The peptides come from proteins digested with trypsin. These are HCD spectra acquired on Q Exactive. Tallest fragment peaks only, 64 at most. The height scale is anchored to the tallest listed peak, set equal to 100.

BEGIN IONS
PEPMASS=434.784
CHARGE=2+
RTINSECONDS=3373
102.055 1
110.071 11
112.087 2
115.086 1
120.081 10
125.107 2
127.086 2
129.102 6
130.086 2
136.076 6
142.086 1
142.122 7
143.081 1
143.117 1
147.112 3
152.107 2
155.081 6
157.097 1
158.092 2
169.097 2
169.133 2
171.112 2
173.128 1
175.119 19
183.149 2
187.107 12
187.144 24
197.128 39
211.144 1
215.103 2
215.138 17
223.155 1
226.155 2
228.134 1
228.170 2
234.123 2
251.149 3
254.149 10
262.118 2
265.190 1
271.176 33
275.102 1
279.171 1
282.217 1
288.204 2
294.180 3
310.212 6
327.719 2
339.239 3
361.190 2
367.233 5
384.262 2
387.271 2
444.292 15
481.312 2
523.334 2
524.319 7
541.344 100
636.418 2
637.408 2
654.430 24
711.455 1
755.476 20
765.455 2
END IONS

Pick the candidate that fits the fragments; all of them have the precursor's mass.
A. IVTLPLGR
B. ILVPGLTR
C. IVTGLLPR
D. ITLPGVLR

(D)
Matched b and y ions stand at 2 for A, 2 for B, 2 for C and 10 for D.

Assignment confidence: 0.99
Explained peaks: 112.087 [imm(R-17)], 127.086 [internal-PG-28], 129.102 [internal-GV-28], 155.081 [internal-PG], 157.097 [internal-GV], 158.092 [y(1)-17], 175.119 [y(1)], 183.149 [internal-LP-28], 187.144 [a(2)], 197.128 [b(2)-18], 211.144 [internal-LP], 215.138 [b(2)], 254.149 [internal-PGV], 271.176 [y(5)^2], 288.204 [y(2)], 310.212 [b(3)-18], 327.719 [y(6)^2], 367.233 [internal-LPGV], 387.271 [y(3)], 444.292 [y(4)], 524.319 [y(5)-17], 541.344 [y(5)], 637.408 [y(6)-17], 654.430 [y(6)], 755.476 [y(7)]